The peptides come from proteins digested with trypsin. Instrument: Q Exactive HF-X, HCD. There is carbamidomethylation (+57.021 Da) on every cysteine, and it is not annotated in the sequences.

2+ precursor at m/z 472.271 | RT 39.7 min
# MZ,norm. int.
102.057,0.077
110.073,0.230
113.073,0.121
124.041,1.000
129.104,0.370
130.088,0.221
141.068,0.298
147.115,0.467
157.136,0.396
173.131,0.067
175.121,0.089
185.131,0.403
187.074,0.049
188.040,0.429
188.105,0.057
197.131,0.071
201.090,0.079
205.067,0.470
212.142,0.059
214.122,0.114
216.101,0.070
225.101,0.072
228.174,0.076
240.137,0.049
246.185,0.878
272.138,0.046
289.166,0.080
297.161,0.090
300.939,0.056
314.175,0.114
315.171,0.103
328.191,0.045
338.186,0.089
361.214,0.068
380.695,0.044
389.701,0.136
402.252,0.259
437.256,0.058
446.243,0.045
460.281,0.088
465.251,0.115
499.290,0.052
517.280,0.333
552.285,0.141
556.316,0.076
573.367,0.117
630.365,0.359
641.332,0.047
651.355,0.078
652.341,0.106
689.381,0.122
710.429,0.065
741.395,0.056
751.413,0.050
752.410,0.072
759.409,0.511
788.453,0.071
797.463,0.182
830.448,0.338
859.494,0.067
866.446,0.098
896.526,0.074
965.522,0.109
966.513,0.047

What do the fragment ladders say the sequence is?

The precursor's neutral mass is 942.527 Da, given m/z 472.271 and charge 2+.

y series | from C-terminus | start H2O + H+ (19.018):
y1 175.121: +156.103 = R
y2 289.166: +114.045 = N
y3 402.252: +113.086 = L/I
y4 517.280: +115.028 = D
y5 630.365: +113.085 = L/I
y6 759.409: +129.044 = E
y7 830.448: +71.039 = A
Spacing between the final y ion and MH+: 113.09 = L/I

b ions read from the N-terminal end; the starting point is a proton (1.007):
b2 185.131: +184.124 = a gap, perhaps A + L/I
b3 314.175: +129.044 = E

Match = LAEIDINR, mass (calc.) = 942.513 Da. The masses do not tell L from I, so that choice is not read from the ladders.

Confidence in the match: 0.99
Fragment annotation:
* 102.057 = immonium E
* 157.136 = a2
* 175.121 = y1
* 185.131 = b2
* 272.138 = y2-NH3
* 289.166 = y2
* 314.175 = b3
* 402.252 = y3
* 517.280 = y4
* 630.365 = y5
* 741.395 = y6-H2O
* 751.413 = b7-H2O
* 759.409 = y6
* 830.448 = y7
Probable second peptide in the scan: GM(ox)VNTVSHLVDVK, charge 3, m/z 472.26; its peaks: y1 147.115, b2 205.067, y2 246.185, y3 361.214, y4 460.281, y5 573.367, y6 710.429, y7 797.463, y8 896.526